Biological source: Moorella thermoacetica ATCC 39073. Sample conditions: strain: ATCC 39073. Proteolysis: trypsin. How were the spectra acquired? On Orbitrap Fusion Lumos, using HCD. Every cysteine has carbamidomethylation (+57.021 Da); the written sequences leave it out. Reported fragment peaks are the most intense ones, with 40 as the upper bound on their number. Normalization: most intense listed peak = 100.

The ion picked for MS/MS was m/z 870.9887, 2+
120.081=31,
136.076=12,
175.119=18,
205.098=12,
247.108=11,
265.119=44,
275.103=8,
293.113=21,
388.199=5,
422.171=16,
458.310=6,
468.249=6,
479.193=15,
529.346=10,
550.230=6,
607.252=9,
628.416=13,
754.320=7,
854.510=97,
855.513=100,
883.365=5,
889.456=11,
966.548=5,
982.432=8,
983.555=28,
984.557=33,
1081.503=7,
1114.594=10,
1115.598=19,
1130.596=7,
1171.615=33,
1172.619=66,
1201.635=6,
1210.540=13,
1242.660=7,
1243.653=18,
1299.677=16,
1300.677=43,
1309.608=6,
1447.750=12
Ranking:
* ELIIAAGAIPVSLCGTR: 0.90
Modifications: only the fixed ones
Elemental formula: C76H133N21O23S
Intensity explained: 5%
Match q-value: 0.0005
Fragment assignments: y1 (175.119); y8 (889.456); y11 (1130.596); y12 (1201.635)
Further peaks fit a co-eluting peptide: EYFGAGMEPEVAAIVR (2+, m/z 869.93): b2 (293.113); y4 (458.310); y5 (529.346); y6 (628.416); y8 (854.510); y9 (983.555); y10 (1114.594); y11 (1171.615); y13 (1299.677)